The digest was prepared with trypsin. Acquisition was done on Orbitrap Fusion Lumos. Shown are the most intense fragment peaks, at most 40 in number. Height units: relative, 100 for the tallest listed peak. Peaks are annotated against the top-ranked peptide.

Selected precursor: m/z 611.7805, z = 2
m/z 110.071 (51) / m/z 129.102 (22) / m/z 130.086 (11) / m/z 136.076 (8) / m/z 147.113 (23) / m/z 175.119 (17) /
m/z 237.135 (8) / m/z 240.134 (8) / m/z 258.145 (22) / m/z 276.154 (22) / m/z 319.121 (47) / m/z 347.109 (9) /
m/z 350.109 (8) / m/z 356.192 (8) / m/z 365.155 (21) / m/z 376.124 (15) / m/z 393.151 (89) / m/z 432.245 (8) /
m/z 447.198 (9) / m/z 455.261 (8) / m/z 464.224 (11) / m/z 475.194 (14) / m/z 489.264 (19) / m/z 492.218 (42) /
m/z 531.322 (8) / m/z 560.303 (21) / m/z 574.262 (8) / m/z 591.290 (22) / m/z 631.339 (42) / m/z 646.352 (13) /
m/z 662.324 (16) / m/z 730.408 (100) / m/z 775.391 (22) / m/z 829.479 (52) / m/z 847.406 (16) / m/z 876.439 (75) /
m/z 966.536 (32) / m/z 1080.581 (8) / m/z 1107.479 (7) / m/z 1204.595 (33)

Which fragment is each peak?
{"y1": 175.119, "a2": 319.121, "y4": 531.322, "y5": 646.352, "y6": 775.391, "y7": 876.439}

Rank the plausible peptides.
1) C[Carbamidomethyl]WTEDEVKR, probability 0.99

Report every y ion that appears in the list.
y1, y4, y5, y6 and y7.

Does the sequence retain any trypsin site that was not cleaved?
It contains 1, located after K8.